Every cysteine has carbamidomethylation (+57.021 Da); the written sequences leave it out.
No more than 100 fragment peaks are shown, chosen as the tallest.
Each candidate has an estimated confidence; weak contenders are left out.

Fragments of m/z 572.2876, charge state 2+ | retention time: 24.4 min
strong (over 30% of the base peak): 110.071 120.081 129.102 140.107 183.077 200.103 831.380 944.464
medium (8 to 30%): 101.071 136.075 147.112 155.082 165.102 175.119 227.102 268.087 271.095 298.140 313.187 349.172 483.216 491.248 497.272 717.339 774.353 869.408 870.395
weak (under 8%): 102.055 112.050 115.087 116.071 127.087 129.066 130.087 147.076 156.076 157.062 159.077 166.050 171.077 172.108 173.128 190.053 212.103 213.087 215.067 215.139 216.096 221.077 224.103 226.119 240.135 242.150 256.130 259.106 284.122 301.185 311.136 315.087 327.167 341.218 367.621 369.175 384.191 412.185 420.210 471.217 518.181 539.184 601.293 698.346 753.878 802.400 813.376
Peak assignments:
221.077,y2
349.172,y3
420.210,y4
491.248,y5
717.339,y7
774.353,y8
831.380,y9
944.464,y10
200.103,b2
313.187,b3
813.376,y9-H2O
183.077,b2-NH3
172.108,a2
212.103,internal GGP
284.122,internal GPE
298.140,internal PEA
369.175,internal PEAA
497.272,internal PEAAK
101.071,imm Q
102.055,imm E
Best hit: AQLGGPEAAKSD (very high, 99%)
PTMs: none | Precursor mass error: +3.4 ppm | Neutral mass: 1142.561 Da | Residues whose order the peaks leave open: A1-Q2, P6-E7, S11-D12

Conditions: The protease used was trypsin. The peptides were measured on Q Exactive HF.